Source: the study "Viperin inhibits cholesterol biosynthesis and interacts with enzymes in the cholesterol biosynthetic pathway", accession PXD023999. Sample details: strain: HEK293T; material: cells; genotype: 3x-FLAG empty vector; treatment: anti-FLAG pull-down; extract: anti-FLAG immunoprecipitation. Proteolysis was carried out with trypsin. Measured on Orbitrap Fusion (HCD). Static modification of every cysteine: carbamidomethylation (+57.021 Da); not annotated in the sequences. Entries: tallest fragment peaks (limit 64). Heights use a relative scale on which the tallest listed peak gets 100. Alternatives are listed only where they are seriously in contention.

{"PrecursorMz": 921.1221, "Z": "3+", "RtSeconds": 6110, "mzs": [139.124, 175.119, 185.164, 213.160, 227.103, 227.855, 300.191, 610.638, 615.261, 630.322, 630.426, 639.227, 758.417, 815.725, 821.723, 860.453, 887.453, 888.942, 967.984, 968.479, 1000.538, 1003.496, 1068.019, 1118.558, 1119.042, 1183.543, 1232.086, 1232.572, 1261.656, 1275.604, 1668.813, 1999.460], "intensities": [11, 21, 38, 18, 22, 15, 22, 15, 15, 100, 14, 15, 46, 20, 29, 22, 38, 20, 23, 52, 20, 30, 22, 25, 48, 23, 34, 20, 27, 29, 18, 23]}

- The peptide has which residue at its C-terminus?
  R = arginine.

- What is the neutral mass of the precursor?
  Neutral mass = 3 × (m/z − 1.00728) = 2760.344 Da.

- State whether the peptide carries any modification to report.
  The answer is no.

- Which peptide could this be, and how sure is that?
  LVSPETEASEESLQFNLEKPATGER (prob. 99%)

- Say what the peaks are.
  y1 (175.119), y6 (630.322), y7 (758.417), y8 (887.453), y9 (1000.538), y11 (1261.656), y17^2+ (967.984), y18^2+ (1003.496), y19^2+ (1068.019), b2 (213.160), b3 (300.191), a2 (185.164), internal PE (227.103), internal PETEAS (615.261), y17^2+ isotope (968.479)